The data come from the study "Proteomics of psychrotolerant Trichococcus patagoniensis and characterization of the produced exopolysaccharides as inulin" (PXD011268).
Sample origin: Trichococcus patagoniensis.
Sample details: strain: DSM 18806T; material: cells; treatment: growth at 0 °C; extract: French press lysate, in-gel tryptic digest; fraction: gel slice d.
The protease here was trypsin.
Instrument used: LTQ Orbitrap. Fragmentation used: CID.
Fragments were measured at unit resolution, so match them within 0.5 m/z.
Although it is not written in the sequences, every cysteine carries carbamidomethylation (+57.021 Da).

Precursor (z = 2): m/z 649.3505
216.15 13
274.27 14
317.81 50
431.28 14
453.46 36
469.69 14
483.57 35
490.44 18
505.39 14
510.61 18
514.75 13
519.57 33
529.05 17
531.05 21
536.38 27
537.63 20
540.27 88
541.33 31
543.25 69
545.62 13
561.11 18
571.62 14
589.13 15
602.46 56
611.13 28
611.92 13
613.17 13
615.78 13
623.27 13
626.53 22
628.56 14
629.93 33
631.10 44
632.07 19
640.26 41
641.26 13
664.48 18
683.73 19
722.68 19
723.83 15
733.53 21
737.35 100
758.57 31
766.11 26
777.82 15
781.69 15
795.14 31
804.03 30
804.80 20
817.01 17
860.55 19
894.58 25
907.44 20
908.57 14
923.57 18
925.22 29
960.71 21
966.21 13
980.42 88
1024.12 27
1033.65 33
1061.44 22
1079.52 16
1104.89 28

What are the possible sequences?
{"AFVGSVSNYVVR": 0.99}

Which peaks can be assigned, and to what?
y2 274.27 | b3 317.81 | y4 536.38 | y10(2+) 540.27 | b6-H2O 543.25 | b6 561.11 | p-H2O(2+) 640.26 | y6 737.35 | b9-H2O 907.44 | b9-H2O M+1 908.57 | b9 925.22 | y9 980.42 | y10-H2O 1061.44 | y10 1079.52

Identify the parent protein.
Universal stress protein (C8U37_1294, A0A2T5I947), residues 122 to 133.

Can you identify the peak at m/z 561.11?
It is b6 at m/z 561.11: the first 6 residues (AFVGSV), charge 1+.

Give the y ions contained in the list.
y2, y4, y6, y9 and y10.

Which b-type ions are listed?
b3, b6 and b9.